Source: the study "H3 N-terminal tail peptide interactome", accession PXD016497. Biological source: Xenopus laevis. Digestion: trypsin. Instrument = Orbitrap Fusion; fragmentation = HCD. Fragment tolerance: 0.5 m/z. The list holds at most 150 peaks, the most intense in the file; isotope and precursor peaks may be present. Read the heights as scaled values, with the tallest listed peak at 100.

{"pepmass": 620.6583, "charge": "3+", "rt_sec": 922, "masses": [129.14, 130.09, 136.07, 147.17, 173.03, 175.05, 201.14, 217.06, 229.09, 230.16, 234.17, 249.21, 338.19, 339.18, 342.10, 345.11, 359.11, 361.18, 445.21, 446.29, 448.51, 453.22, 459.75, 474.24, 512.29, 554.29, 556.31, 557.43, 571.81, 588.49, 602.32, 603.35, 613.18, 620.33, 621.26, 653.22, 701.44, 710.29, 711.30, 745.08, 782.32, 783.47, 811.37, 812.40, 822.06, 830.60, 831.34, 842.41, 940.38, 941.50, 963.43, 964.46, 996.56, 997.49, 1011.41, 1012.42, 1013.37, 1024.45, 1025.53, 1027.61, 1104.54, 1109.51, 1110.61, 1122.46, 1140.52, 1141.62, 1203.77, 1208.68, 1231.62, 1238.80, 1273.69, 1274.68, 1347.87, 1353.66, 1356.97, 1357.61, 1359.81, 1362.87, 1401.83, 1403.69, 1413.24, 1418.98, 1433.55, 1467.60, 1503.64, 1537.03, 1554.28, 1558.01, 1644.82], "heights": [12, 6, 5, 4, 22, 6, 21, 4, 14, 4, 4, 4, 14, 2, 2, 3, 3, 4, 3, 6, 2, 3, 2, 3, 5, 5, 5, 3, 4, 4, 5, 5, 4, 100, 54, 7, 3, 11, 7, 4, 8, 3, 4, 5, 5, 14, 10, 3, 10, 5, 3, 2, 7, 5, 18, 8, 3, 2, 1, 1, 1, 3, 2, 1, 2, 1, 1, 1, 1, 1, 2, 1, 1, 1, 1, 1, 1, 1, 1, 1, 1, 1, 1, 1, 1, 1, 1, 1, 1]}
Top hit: TVGNSEYLGKTPGPGVQR
Estimated probability: 99%
Mods: none
Precursor error: -0.4 ppm
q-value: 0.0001
Residues whose order the peaks leave open: T1-V2, G3-N4, S5-Y7, G9-K10, P14-Q17
Fragment ions: 173.03 -> a2 | 201.14 -> b2 | 830.60 -> y16 2+ | 710.29 -> y7 | 996.56 -> y10 | 653.22 -> b13 2+ | 711.30 -> y7 13C | 175.05 -> y1 | 136.07 -> imm Y | 997.49 -> y10 13C | 556.31 -> y5 | 554.29 -> y16 3+ | 811.37 -> y8 | 613.18 -> y6 | 745.08 -> y14 2+ | 1109.51 -> y11 | 1110.61 -> y11 13C